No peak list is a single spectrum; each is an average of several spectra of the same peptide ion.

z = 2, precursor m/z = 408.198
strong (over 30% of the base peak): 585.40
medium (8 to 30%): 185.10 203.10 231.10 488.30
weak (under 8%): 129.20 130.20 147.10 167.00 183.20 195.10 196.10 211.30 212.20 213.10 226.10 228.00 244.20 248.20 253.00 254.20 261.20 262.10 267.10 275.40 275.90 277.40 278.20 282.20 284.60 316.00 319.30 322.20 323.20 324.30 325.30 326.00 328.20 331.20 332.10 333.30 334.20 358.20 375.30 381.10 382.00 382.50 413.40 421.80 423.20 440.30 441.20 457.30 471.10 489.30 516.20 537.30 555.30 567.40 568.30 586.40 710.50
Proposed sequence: DDPLNNK
Certainty: 0.98
PTMs: none | Chemical formula: C33H54N10O14 | Calculated mass: 814.3821 Da | Species: Schizosaccharomyces pombe
Fragment assignments: 129.20 (y1-H2O) | 203.10 (a2) | 231.10 (b2) | 261.20 (y2) | 328.20 (b3) | 358.20 (y3-NH3) | 375.30 (y3) | 423.20 (b4-H2O) | 441.20 (b4) | 488.30 (y4) | 489.30 (y4 iso1) | 555.30 (b5) | 568.30 (y5-NH3) | 585.40 (y5) | 586.40 (y5 iso1)

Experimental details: The analysed material came from Schizosaccharomyces pombe. The fragments were produced by CID. Fragment m/z values are accurate only to about 0.5.